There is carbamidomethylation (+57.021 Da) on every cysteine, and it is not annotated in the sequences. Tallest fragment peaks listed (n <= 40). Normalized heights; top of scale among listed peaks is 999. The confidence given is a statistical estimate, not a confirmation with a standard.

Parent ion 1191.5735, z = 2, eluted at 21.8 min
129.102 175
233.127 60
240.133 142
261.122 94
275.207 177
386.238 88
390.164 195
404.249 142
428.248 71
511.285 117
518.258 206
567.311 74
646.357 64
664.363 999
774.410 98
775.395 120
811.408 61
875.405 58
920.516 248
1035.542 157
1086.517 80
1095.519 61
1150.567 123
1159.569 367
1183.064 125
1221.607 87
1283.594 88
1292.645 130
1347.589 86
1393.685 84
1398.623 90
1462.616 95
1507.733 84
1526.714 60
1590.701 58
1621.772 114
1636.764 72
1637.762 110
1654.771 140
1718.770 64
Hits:
#1 KLGEM[Oxidation]WNNTAADDKQPYEKK (very high, 99%)
Formula: C103H160N28O35S
Calculated mass: 2381.1322 Da
Error: +0.1 ppm
Matched intensity: 91%
Bond coverage: 14 of 19
Protein match: High mobility group protein B1 (HMGB1, P09429)
Species: Homo sapiens
Observed mass: 2381.132 Da
Stretches of unproven order: K1-E4, M5-W6
Annotated peaks: y1-H2O (129.10); int. PY-CO (233.13); int. PY (261.12); y2 (275.21); y3-H2O (386.24); int. PYE (390.16); y3 (404.25); b4 (428.25); b5-CH4SO (511.29); int. PYEK (518.26); y4 (567.31); y5-H2O (646.36); y5 (664.36); y6-H2O (774.41); y6-NH3 (775.40); b7-CH4SO (811.41); b7 (875.41); y7 (920.52); y8 (1035.54); y9 (1150.57); p-CH4SO++ (1159.57); p-NH3++ (1183.06); y10 (1221.61); b12-CH4SO (1283.59); y11 (1292.65); b12 (1347.59); y12 (1393.69); b13-CH4SO (1398.62); b13 (1462.62); y13 (1507.73); b14-CH4SO (1526.71); b14 (1590.70); y14 (1621.77); b15-CH4SO (1654.77); b15 (1718.77)

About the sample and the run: Source species: Homo sapiens. Sample conditions: clinical group: histologically normal; time: fetal; material: testis; extract: basic reversed-phase peptide fractionation; method: basic reversed-phase fractionation, LTQ Orbitrap Elite; fraction: 14. The peptides come from proteins digested with trypsin. Spectra were acquired by HCD fragmentation.